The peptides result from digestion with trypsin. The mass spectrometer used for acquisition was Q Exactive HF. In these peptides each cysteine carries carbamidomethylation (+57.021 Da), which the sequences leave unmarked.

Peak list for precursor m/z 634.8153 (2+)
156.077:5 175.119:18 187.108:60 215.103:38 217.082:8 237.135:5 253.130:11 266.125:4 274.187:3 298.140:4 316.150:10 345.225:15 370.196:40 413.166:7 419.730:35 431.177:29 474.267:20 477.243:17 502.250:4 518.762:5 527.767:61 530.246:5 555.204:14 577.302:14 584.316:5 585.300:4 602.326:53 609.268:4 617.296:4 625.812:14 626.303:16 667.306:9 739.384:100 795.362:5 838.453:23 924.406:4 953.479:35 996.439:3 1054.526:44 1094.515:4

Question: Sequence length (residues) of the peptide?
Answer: 11 residues long.

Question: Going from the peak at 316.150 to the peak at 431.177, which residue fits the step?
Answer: The distance between the peaks is 115.027, which fits the residue mass of aspartate (D), 115.027.

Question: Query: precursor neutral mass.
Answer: 1267.616 Da, found by subtracting 1.00728 from the m/z and multiplying the difference by 2.

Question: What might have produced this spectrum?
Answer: DVTDVHQEAVR
P(correct): 99%
Other possibilities: none in contention

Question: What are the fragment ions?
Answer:
y1: 175.119
a2: 187.108
b2: 215.103
int(TD): 217.082
int(VH): 237.135
int(HQ): 266.125
y2: 274.187
b3-H2O: 298.140
b3: 316.150
y3: 345.225
y6++: 370.196
b4-H2O: 413.166
y7++: 419.730
b4: 431.177
y4: 474.267
y8++: 477.243
a5: 502.250
y9-H2O++: 518.762
y9++: 527.767
b5: 530.246
y10++: 577.302
y5-H2O: 584.316
y5-NH3: 585.300
y5: 602.326
p-H2O++: 625.812
p-NH3++: 626.303
b6: 667.306
y6: 739.384
b7: 795.362
y7: 838.453
b8: 924.406
y8: 953.479
y9: 1054.526
b10: 1094.515

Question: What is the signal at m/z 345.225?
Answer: m/z 345.225 is due to y3, that is, the last 3 residues (AVR), charge 1+.